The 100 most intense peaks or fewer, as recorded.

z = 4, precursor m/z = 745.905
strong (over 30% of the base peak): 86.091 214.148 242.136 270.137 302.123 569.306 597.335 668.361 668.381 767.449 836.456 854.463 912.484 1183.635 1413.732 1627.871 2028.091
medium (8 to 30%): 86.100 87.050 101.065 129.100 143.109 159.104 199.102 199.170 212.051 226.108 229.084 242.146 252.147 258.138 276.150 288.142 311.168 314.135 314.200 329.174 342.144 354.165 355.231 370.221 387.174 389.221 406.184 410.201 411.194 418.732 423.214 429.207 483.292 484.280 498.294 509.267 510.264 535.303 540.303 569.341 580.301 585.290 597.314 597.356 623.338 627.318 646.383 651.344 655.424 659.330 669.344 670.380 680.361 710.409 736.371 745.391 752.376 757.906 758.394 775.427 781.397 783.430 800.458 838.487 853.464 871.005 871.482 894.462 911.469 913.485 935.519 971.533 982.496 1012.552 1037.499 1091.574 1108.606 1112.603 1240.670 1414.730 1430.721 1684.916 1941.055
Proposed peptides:
#1 [Carbamidomethyl]-IALQNAVSVSSLLLTTEATVHEIKEEK (75%)
Neutral mass: 2979.591 Da
What each peak is:
- b(6), 668.381
- b(8)-18, 836.456
- y(7), 912.484
- y(18), 2028.091
- y(12), 1413.732
- b(7), 767.449
- b(5), 597.335
- b(8), 854.463
- y(10), 1183.635
- y(14), 1627.871
- y(5), 646.383
- b(2), 242.146
- y(2), 276.150
- b(9)-18, 935.519
- y(7)-18, 894.462
- b(12), 1240.670
- y(17), 1941.055
- b(6)-17, 651.344
- b(5)-17, 580.301
- y(12) iso1, 1414.730
- y(7) iso1, 913.485
- b(3), 355.231
- b(4), 483.292
- y(6), 775.427
- y(9), 1112.603
- a(5), 569.341
- y(6)-17, 758.394

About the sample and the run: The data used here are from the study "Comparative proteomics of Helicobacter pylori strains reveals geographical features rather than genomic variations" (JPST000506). The sample: organism: Helicobacter pylori. Cleavage enzyme: trypsin.